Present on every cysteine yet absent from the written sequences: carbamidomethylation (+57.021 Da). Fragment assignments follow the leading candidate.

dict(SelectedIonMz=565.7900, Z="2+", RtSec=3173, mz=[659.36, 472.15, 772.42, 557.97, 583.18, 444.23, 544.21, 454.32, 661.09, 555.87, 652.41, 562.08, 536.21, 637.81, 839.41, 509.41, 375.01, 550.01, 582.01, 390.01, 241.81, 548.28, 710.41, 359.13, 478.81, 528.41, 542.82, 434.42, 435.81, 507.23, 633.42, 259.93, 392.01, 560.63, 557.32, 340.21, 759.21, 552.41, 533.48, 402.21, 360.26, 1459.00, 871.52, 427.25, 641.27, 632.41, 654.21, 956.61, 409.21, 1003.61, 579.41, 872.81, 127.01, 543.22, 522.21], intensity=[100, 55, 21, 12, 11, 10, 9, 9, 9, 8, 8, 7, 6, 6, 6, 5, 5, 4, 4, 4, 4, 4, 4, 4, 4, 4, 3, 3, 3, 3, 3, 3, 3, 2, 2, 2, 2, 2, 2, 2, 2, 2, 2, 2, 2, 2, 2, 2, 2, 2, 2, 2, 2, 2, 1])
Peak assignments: b2-H2O (127.01), b3 (259.93), b4 (359.13), y4 (402.21), a5 (444.23), b5-H2O (454.32), b5 (472.15), y5-H2O (544.21), y5 (562.08), y6-H2O (641.27), y6 (659.36), y7 (772.42)
Match: SGDVIPCPTGK
Estimated probability: 0.99
Close rivals: none found
Formula: C47H79N13O17S | Theoretical neutral mass: 1129.5438 Da | Bonds covered: 5 of 10 | Neutral mass: 1129.565 Da

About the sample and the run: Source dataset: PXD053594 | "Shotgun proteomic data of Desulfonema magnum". Organism(s): Desulfonema magnum str. Montpellier. Sample conditions: material: cells; medium: benzoate; extract: whole-cell lysate, in-solution tryptic digest (shotgun). The enzyme used for digestion was trypsin. Instrument of acquisition: Bruker Daltonics amaZon series. Fragment m/z values are accurate only to about 0.5.